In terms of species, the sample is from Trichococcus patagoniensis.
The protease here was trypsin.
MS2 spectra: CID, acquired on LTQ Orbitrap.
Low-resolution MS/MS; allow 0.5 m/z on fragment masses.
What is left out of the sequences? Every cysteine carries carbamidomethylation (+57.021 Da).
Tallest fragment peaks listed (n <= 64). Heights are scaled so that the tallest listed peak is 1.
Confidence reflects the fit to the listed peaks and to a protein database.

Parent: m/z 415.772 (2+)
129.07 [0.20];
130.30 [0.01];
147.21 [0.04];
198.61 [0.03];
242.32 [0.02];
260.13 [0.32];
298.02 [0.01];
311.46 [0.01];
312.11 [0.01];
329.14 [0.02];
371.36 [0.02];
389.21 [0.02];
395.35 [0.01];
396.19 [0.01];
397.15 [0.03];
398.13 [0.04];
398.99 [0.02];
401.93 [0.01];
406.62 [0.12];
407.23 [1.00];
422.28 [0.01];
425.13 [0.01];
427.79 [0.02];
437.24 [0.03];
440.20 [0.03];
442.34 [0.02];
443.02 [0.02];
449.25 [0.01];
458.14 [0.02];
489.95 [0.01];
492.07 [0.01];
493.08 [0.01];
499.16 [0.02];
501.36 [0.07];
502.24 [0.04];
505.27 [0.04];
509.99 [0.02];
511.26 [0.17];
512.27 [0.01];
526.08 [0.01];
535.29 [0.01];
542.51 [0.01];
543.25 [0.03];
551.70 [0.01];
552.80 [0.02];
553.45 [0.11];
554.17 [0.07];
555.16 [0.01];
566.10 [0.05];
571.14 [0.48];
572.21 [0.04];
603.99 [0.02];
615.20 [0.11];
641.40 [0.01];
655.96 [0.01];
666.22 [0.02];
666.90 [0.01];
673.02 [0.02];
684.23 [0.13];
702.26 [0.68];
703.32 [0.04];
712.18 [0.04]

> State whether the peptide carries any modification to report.
None to report.

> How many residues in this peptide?
7 residues.

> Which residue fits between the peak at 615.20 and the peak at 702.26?
The gap amounts to 87.06; the matching residue is serine (S) at residue mass 87.03.

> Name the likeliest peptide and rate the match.
KSLIEIK (confidence 0.99)

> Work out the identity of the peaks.
y2 (260.13), y5 (615.20), y6 (702.26), b5 (571.14), b6 (684.23), y1-H2O (129.07), b5-NH3 (554.17), b6-H2O (666.22), a5 (543.25), prec-H2O²⁺ (406.62), b5-NH3+i (555.16), b5+i (572.21), y6+i (703.32)

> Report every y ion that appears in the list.
y2, y5 and y6.

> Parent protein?
Large ribosomal subunit protein uL3 (rplC, A0A2T5IPA3), residues 198 to 204.

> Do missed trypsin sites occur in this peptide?
The enzyme failed to cut after K1, giving a count of 1.

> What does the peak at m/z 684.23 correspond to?
Peak m/z 684.23 -> b6: the first 6 residues (KSLIEI), charge 1+.